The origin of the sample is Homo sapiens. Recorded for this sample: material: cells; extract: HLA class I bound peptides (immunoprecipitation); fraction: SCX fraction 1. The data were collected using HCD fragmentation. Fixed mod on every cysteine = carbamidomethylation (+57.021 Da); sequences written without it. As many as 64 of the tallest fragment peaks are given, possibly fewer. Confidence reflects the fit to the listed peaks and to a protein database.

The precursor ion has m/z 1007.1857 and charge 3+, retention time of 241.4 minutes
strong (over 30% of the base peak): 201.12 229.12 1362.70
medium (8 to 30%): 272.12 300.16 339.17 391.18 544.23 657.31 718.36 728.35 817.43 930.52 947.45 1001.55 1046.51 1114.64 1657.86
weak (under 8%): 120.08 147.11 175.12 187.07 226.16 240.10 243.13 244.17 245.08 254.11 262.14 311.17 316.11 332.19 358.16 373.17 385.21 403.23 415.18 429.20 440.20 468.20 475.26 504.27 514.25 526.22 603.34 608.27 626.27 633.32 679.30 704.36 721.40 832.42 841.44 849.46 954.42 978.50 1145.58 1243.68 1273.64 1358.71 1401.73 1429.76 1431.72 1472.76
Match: AVGM(ox)ACAISILMKDLADELALVDVIEDK, 0.65 / AVGMACAISILM(ox)KDLADELALVDVIEDK, 0.35
Positional isomers that this scan does not fully resolve.
Source protein: L-lactate dehydrogenase A chain (LDHA, P00338)
Location: 30-57
Organism: Homo sapiens
Precursor neutral mass: 3018.535 Da
Annotation (first sequence): {"147.11": "y1", "187.07": "internal AD", "201.12": "internal IS", "229.12": "internal DL", "243.13": "internal EL", "245.08": "internal DE", "262.14": "y2", "300.16": "internal DLA", "311.17": "b4-CH4SO", "316.11": "internal ADE", "358.16": "internal DEL", "373.17": "y3-H2O", "391.18": "y3", "415.18": "internal DLAD", "429.20": "internal LADE", "504.27": "y4", "603.34": "y5", "718.36": "y6", "817.43": "y7", "930.52": "y8", "1001.55": "y9", "1114.64": "y10", "1243.68": "y11", "1358.71": "y12", "1362.70": "b13", "1429.76": "y13", "1657.86": "y15"}